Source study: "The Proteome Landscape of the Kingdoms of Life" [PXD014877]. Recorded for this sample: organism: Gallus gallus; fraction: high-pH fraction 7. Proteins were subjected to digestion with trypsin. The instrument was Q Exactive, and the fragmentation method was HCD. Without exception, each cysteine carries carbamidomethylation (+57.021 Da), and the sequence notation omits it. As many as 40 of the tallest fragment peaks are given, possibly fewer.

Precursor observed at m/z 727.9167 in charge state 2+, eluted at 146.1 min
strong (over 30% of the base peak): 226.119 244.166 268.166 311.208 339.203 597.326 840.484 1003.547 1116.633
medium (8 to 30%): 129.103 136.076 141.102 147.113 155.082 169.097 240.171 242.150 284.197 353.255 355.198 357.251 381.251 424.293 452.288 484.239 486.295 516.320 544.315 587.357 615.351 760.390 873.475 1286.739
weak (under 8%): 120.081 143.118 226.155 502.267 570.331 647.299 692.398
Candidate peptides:
1. APGILYPSAVELPK - high, 99%
Mods: none | Monoisotopic mass: 1453.8181 Da | Share of listed intensity explained: 88% | Source protein: Haloacid dehalogenase-like hydrolase domain-containing 5 (CECR5L, A0A8V1AID4) | Residues: 176-189 | Protein's organism: Gallus gallus | Neutral mass: 1453.819 Da | Stretches of unproven order: P7-V10
Matched peaks:
129.103 y1-H2O
136.076 Imm-Y
141.102 a2
147.113 y1
155.082 internal PG
169.097 b2
226.119 b3
226.155 y2-H2O
244.166 y2
268.166 internal PGI
284.197 internal GIL
311.208 a4
339.203 b4
355.198 internal PSAV
357.251 y3
381.251 internal PGIL
424.293 a5
452.288 b5
484.239 internal PSAVE
486.295 y4
544.315 internal PGILY
587.357 a6
597.326 internal PSAVEL
615.351 b6
692.398 y13^2+
840.484 y8
1003.547 y9
1116.633 y10
1286.739 y12